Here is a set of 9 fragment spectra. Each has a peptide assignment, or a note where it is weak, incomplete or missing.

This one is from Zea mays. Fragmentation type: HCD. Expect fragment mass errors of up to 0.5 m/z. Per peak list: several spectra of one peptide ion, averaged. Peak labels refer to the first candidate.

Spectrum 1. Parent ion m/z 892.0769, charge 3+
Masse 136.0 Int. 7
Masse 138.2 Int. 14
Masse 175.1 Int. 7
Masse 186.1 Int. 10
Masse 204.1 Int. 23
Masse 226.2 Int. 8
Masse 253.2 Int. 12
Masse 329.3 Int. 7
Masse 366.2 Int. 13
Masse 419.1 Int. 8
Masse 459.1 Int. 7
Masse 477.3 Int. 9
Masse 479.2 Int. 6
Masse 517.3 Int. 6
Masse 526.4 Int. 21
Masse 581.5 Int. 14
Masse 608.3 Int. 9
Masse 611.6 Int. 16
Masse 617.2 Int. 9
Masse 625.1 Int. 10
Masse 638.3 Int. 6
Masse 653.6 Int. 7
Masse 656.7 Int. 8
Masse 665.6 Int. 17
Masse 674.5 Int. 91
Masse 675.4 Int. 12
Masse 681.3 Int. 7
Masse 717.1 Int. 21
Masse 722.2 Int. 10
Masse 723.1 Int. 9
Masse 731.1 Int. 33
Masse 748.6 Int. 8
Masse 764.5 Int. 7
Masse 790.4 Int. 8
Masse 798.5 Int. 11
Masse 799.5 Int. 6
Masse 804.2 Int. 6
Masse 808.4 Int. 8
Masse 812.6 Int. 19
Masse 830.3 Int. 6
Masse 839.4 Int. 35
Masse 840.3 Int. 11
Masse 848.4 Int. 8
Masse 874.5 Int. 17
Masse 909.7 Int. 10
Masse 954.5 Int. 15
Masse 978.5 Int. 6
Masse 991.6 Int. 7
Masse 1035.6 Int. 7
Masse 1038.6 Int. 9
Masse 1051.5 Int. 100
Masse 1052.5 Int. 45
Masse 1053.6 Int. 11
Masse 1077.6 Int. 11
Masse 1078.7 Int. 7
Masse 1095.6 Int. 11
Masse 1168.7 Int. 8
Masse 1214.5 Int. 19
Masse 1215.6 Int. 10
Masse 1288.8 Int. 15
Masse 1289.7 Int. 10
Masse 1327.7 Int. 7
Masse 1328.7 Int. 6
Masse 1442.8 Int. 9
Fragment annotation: 175.1 -> y1+, 226.2 -> b3-H2O+, 329.3 -> a4+, 479.2 -> y4+, 526.4 -> y10++, 617.2 -> b12++ or y17-H2O+++, 665.6 -> b19+++ or b13-H2O++, 674.5 -> b13++, 681.3 -> y6+, 731.1 -> b14++, 764.5 -> y7-H2O+, 808.4 -> b8+, 812.6 -> b15++, 830.3 -> y23+++, 839.4 -> y8+, 840.3 -> y8+ isotope, 874.5 -> y16-H2O++, 909.7 -> b17-H2O++ or b9+, 954.5 -> y9+, 978.5 -> b10-H2O+, 1051.5 -> y10+, 1052.5 -> y10+ isotope, 1077.6 -> b11-H2O+, 1078.7 -> b11-H2O+ isotope, 1095.6 -> b11+, 1214.5 -> y11+, 1215.6 -> y11+ isotope, 1327.7 -> y12+, 1328.7 -> y12+ isotope, 1442.8 -> b14-H2O+ or y13+
Best candidate: VSGLNEHATSVHDLYPDGTTTC(+57.02)GSR
Estimated confidence: 0.99
Other candidates: none
Chemical formula: C110H172N34O42S
Calculated monoisotopic mass: 2673.2089 Da
Matched intensity: 62%

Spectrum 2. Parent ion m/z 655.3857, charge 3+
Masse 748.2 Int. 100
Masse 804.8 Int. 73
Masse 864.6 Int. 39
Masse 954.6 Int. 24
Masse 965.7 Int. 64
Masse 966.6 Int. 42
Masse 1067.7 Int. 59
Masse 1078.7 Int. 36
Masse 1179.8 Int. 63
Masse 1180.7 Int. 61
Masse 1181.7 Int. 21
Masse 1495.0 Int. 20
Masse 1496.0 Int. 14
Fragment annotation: 748.2 -> y14++, 804.8 -> y15++, 864.6 -> y8+, 965.7 -> y9+, 966.6 -> y9+ isotope, 1078.7 -> y10+, 1179.8 -> y11+, 1495.0 -> y14+, 1496.0 -> y14+ isotope
Best candidate: VSAVITDVTLTSHVIPIAK
Estimated confidence: 0.90
Other candidates: none
Chemical formula: C89H154N22O27
Calculated monoisotopic mass: 1963.1354 Da
Matched intensity: 73%

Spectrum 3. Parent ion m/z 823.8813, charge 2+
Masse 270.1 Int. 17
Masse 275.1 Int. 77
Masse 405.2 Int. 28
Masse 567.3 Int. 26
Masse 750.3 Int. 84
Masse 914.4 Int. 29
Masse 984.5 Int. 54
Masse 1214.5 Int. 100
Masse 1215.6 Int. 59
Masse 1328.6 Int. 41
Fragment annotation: 275.1 -> y3+, 405.2 -> a4+, 750.3 -> y7+, 984.5 -> y9+, 1214.5 -> y11+, 1215.6 -> y11+ isotope
Best candidate: YGVLDDAYALC(+57.02)MAGK
Estimated confidence: 0.90
Other candidates: none
Chemical formula: C72H111N17O23S2
Calculated monoisotopic mass: 1645.7480 Da
Matched intensity: 78%

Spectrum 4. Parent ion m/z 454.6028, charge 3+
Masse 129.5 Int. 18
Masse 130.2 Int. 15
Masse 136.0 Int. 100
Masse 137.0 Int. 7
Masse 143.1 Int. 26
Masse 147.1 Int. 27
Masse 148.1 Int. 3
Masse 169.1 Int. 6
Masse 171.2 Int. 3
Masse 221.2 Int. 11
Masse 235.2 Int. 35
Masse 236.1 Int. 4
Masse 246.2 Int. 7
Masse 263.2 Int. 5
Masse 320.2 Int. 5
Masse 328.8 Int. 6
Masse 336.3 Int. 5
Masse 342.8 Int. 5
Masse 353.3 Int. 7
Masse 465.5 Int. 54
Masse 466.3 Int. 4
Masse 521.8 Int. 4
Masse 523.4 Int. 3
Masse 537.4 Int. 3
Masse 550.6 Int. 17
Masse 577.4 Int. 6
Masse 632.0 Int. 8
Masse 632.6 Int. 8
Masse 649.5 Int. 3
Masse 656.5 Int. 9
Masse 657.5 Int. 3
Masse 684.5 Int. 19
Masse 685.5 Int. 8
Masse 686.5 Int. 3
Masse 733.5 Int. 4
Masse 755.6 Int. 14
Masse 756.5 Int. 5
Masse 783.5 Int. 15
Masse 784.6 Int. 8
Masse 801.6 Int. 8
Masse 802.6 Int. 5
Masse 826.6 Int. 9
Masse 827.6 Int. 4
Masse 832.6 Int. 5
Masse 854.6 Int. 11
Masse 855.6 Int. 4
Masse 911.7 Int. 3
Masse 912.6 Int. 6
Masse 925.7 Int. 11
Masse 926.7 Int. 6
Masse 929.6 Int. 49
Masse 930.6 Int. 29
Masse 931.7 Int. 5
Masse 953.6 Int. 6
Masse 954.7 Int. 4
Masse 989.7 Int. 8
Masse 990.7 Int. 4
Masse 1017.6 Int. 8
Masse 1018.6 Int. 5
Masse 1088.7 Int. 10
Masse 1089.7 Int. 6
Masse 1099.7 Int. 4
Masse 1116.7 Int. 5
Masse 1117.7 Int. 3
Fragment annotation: 130.2 -> y1-NH3+, 136.0 -> imm(Y), 147.1 -> y1+, 235.2 -> a2+, 246.2 -> y2+, 263.2 -> b2+, 320.2 -> b3+, 465.5 -> y8++, 521.8 -> y9++, 550.6 -> y10++, 577.4 -> y5+, 632.0 -> y11++, 733.5 -> y6+, 832.6 -> y7+, 929.6 -> y8+, 930.6 -> y8+ isotope, 1099.7 -> y10+, 1116.7 -> b10+, 1117.7 -> b10+ isotope
Best candidate: VYGLPVRPSFVK
Estimated confidence: 0.99
Other candidates: none
Chemical formula: C66H104N16O15
Calculated monoisotopic mass: 1360.7867 Da
Matched intensity: 54%

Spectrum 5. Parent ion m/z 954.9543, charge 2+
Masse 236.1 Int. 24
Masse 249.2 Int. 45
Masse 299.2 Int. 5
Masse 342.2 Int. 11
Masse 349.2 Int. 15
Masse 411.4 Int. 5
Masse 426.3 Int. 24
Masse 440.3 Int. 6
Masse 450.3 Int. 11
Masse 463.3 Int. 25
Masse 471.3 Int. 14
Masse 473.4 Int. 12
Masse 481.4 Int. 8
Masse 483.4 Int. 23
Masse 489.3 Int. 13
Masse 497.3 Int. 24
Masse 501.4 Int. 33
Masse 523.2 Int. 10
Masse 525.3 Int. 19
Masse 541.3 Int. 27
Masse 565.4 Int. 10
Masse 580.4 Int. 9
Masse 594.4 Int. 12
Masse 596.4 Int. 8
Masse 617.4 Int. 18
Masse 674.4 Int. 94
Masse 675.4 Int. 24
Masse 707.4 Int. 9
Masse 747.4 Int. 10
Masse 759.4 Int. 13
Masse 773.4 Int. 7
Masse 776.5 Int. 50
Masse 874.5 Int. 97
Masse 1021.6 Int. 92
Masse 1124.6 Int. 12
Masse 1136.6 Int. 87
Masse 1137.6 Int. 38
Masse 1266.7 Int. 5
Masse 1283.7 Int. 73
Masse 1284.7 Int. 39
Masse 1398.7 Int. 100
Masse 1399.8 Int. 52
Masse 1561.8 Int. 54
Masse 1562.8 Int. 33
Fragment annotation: 471.3 -> y4-NH3+, 483.4 -> a4+, 617.4 -> y5+, 674.4 -> y6+, 675.4 -> y6+ isotope, 773.4 -> b6+, 874.5 -> y8+, 1021.6 -> y9+, 1136.6 -> y10+, 1137.6 -> y10+ isotope, 1266.7 -> y11-NH3+, 1283.7 -> y11+, 1284.7 -> y11+ isotope, 1398.7 -> y12+, 1399.8 -> y12+ isotope, 1561.8 -> y13+, 1562.8 -> y13+ isotope
Best candidate: YALYDFDFVTGENVQK
Estimated confidence: 0.99
Other candidates: none
Chemical formula: C89H125N19O28
Calculated monoisotopic mass: 1907.8941 Da
Matched intensity: 65%

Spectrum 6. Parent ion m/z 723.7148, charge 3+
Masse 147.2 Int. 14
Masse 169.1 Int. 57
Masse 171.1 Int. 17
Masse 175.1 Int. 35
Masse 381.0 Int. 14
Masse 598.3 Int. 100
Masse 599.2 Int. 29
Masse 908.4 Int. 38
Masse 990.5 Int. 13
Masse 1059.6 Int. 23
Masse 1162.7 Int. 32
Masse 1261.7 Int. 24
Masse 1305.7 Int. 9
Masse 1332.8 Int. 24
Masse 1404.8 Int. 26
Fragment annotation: 169.1 -> b2-H2O+, 175.1 -> y1+, 598.3 -> y6+, 599.2 -> y6+ isotope, 908.4 -> y10+, 990.5 -> b9+, 1059.6 -> b10-H2O+, 1162.7 -> y13-NH3+ or a11+, 1261.7 -> b12+, 1332.8 -> b13+
Best candidate: VSLTYTHSTSLAAAPAAAPPSR
Estimated confidence: 0.60
Other candidates: none

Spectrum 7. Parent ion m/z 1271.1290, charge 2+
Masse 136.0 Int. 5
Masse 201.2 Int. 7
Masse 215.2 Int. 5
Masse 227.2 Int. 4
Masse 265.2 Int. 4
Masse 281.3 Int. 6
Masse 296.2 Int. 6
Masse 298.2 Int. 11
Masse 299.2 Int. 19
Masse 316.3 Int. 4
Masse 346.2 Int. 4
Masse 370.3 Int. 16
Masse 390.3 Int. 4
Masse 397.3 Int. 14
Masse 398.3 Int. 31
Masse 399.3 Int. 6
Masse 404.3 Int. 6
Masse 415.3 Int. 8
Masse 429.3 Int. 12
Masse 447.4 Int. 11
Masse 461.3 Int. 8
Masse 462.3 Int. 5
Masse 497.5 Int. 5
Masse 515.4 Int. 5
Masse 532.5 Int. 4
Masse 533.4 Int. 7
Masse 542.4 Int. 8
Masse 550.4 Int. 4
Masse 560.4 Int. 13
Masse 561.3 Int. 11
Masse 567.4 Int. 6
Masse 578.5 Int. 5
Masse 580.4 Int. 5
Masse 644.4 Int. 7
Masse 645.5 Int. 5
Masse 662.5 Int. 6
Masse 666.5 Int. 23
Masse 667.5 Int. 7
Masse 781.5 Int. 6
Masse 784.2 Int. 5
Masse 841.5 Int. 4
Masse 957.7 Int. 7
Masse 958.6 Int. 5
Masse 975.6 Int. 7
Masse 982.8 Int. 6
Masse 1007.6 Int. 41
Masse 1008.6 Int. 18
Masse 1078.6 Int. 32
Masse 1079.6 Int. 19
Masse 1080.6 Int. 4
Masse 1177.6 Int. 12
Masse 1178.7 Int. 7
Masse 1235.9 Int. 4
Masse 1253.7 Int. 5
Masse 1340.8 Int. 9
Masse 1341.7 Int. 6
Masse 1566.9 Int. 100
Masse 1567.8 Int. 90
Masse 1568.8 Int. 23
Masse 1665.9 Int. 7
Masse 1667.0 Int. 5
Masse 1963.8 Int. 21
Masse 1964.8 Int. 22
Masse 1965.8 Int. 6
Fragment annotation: 201.2 -> b2+, 296.2 -> b3-H2O+, 397.3 -> b4-H2O+, 398.3 -> b4-NH3+, 399.3 -> b4-NH3+ isotope, 404.3 -> y4+, 415.3 -> b4+, 560.4 -> b5-H2O+, 567.4 -> y5+, 578.5 -> b5+, 580.4 -> y11-H2O++, 666.5 -> y6+, 667.5 -> y6+ isotope, 781.5 -> y7+, 784.2 -> y14++, 957.7 -> b9-H2O+, 975.6 -> b9+, 982.8 -> y18++, 1007.6 -> y9+, 1008.6 -> y9+ isotope, 1078.6 -> y10+, 1079.6 -> y10+ isotope, 1177.6 -> y11+, 1178.7 -> y11+ isotope, 1340.8 -> y12+, 1341.7 -> y12+ isotope, 1566.9 -> y14+, 1567.8 -> y14+ isotope, 1665.9 -> y15+, 1667.0 -> y15+ isotope
Best candidate: VTITYPSNVPEYVAPEDVYGTAR
Estimated confidence: 0.99
Other candidates: none
Chemical formula: C115H173N27O38
Calculated monoisotopic mass: 2540.2435 Da
Matched intensity: 65%

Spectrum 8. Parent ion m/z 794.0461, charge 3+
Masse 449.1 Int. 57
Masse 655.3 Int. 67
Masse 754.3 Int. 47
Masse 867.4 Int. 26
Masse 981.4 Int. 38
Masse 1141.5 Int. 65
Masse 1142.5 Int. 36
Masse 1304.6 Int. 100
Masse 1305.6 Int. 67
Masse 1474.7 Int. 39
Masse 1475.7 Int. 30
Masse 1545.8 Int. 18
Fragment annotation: 449.1 -> b4+, 655.3 -> y6+, 754.3 -> y7+, 867.4 -> y8+, 981.4 -> y9+, 1141.5 -> y10+, 1142.5 -> y10+ isotope, 1304.6 -> y11+, 1305.6 -> y11+ isotope, 1474.7 -> y13+, 1475.7 -> y13+ isotope, 1545.8 -> y14+
Best candidate: VYDAVSEAAGIYC(+57.02)NLVNEHGAK
Estimated confidence: 0.90
Other candidates: none
Chemical formula: C103H158N28O35S
Calculated monoisotopic mass: 2379.1165 Da
Matched intensity: 100%

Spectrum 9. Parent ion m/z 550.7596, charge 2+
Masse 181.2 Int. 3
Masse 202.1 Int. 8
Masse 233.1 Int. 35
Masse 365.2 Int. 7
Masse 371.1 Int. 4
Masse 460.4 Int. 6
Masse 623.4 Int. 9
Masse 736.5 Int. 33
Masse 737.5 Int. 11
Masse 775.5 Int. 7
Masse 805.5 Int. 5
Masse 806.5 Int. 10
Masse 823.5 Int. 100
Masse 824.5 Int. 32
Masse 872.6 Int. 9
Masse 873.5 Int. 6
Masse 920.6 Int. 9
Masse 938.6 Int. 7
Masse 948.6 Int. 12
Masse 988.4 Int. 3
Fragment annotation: 365.2 -> b3+, 460.4 -> y9-H2O++, 736.5 -> y7+, 737.5 -> y7+ isotope, 805.5 -> y8-H2O+, 806.5 -> y8-NH3+, 823.5 -> y8+, 824.5 -> y8+ isotope, 920.6 -> y9-NH3+
Best candidate: YNSNAAAAYR
Estimated confidence: 0.60
Other candidates: none